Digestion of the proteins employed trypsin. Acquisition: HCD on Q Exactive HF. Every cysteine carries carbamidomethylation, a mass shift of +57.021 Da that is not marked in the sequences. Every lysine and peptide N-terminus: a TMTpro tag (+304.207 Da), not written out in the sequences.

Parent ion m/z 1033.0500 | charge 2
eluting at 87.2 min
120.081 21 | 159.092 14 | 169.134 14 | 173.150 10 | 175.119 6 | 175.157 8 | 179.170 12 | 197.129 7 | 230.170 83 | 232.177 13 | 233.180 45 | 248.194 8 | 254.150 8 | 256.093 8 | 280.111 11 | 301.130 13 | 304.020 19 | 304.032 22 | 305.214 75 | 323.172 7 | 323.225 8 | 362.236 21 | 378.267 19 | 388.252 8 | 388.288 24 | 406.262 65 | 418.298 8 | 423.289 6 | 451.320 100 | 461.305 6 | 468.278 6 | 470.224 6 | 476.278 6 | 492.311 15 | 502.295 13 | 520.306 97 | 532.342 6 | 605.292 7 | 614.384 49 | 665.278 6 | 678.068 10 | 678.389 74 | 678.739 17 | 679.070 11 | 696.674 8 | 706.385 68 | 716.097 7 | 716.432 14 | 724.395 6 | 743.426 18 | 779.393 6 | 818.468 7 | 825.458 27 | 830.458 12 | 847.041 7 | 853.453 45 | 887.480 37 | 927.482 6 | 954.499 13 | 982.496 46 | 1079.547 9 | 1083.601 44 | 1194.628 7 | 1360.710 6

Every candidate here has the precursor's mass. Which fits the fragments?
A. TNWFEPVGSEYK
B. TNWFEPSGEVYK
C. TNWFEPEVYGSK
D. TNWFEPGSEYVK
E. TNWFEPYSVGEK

The answer is TNWFEPVGSEYK, option A. Matching the b and y ions to the spectrum gives 12 for A, 9 for B, 8 for C, 8 for D and 8 for E.

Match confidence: 99%
Peak annotations: 451.320 -> y1, 614.384 -> y2, 743.426 -> y3, 830.458 -> y4, 887.480 -> y5, 1083.601 -> y7, 406.262 -> b1, 520.306 -> b2, 706.385 -> b3, 853.453 -> b4, 982.496 -> b5, 1079.547 -> b6, 1194.628 -> y8-18, 502.295 -> b2-18, 378.267 -> a1, 492.311 -> a2, 678.389 -> a3, 825.458 -> a4, 954.499 -> a5, 169.134 -> internal-PV-28, 197.129 -> internal-PV, 254.150 -> internal-PVG, 301.130 -> internal-NW, 470.224 -> internal-PVGSE, 120.081 -> immonium F, 159.092 -> immonium W, 305.214 -> whole tag